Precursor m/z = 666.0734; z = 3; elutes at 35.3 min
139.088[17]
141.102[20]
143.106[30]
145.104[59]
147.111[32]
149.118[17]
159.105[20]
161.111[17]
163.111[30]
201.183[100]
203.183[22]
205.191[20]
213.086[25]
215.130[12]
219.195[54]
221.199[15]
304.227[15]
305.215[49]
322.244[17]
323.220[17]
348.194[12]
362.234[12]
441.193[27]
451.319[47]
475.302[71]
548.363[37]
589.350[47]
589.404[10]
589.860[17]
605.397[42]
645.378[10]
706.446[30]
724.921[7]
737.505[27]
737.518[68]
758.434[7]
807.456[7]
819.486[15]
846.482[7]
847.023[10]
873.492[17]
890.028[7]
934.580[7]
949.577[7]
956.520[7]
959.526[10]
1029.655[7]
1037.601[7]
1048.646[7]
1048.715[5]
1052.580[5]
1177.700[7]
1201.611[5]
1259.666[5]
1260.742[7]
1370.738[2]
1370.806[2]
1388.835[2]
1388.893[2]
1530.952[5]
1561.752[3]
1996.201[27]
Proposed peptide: [iTRAQ8plex]-K[iTRAQ8plex]PDIDITGPK[iTRAQ8plex]
Probability correct: 99%
Modifications: an iTRAQ 8-plex tag on the N-terminus, an iTRAQ 8-plex tag on K1 and an iTRAQ 8-plex tag on K10
Monoisotopic mass: 1995.2133 Da
Precursor mass error: -7.4 ppm
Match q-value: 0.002
Protein's organism: Homo sapiens
Observed mass: 1995.198 Da
Residues whose order the peaks leave open: P2-D3, I4-D5
Peak labels: 451.319 y1 | 548.363 y2 | 605.397 y3 | 706.446 y4 | 737.518 b1 | 949.577 b3 | 475.302 b3^2+ | 1177.700 b5 | 589.350 b5^2+ | 724.921 b8^2+ | 305.215 intact tag

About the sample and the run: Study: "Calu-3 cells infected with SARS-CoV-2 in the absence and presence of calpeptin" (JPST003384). The analysed material came from Homo sapiens. Sample conditions: strain: Calu-3; material: cells. Enzyme: trypsin. Recorded on TripleTOF 5600.